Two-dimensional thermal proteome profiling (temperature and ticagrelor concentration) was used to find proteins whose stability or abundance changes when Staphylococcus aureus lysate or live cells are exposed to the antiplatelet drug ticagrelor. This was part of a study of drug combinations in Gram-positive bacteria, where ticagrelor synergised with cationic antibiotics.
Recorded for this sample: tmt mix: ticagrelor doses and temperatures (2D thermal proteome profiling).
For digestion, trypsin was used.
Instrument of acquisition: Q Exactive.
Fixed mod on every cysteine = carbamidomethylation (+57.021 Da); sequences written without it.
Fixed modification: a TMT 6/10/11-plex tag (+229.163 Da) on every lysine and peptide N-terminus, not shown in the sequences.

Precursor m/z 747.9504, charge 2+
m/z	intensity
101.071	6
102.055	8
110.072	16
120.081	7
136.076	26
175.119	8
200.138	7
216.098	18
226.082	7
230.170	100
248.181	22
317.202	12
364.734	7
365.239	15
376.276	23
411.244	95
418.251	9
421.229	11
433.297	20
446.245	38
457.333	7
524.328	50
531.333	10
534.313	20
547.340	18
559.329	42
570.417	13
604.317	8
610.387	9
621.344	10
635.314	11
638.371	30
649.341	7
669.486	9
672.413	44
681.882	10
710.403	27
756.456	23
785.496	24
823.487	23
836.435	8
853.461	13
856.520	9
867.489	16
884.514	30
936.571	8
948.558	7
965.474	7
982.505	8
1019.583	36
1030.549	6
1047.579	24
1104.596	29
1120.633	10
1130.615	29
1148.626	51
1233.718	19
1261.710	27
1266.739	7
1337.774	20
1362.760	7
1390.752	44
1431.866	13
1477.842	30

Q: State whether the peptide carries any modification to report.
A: No, there is none to report.

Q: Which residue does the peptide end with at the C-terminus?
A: K, lysine.

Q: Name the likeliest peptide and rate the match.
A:
- SELIIYNGK (99%)

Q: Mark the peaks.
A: [(102.055, "imm(E)"), (136.076, "imm(Y)"), (230.170, "cleaved tag"), (317.202, "b1"), (376.276, "y1"), (418.251, "a2"), (433.297, "y2"), (446.245, "b2"), (531.333, "a3"), (547.340, "y3"), (559.329, "b3"), (672.413, "b4"), (710.403, "y4"), (785.496, "b5"), (823.487, "y5"), (936.571, "y6"), (948.558, "b6")]